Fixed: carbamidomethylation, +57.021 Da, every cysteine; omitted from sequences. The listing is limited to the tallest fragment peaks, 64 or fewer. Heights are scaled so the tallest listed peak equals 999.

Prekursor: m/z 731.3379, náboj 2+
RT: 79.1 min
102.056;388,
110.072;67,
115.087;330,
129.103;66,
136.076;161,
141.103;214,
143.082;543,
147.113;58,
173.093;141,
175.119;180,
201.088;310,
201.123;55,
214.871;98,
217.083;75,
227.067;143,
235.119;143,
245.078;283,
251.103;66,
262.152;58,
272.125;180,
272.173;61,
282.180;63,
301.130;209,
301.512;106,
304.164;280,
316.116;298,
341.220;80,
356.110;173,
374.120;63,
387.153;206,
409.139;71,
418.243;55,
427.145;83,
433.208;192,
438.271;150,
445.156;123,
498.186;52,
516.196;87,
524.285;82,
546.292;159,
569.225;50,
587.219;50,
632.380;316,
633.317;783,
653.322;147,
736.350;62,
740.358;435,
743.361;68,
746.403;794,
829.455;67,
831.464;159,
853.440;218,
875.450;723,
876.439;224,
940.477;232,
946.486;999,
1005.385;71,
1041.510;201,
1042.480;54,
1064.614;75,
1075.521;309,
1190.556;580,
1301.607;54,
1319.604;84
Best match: AAEDEAELSLEER (99%)
PTMs: none
Chemical formula: C59H96N16O27
Monoisotopic mass: 1460.6631 Da
Precursor mass error: -1.3 ppm
Explained intensity: 67%
Backbone bonds with an ion: 11 of 12
Protein match: rRNA biogenesis protein RRP36 (NPAS4, A0A8V0ZDL1)
Location: 21-33
Neutral mass: 1460.661 Da
Cleavage: one end was not made by the enzyme
Order taken from the database: none
Explained peaks: 102.056 E immonium, 115.087 a2, 143.082 b2, 173.093 internal AE-CO, 175.119 y1, 201.088 internal AE, 201.123 internal LS, 217.083 internal ED-CO, 227.067 internal ED-H2O, 245.078 internal ED, 272.125 b3, 304.164 y2, 316.116 internal AED, 356.110 internal EDE-H2O, 374.120 internal EDE, 387.153 b4, 433.208 y3, 445.156 internal AEDE, 498.186 b5-H2O, 516.196 b5, 546.292 y4, 569.225 b6-H2O, 633.317 y5, 746.403 y6, 875.450 y7, 946.486 y8, 1075.521 y9, 1190.556 y10, 1301.607 y11-H2O, 1319.604 y11

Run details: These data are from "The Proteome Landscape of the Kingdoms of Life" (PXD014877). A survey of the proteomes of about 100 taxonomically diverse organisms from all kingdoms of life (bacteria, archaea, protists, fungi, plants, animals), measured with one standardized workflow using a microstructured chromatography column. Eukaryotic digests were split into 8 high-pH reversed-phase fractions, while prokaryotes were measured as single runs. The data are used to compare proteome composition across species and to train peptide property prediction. Protease: trypsin. The spectra come from Q Exactive, and fragmentation was by HCD.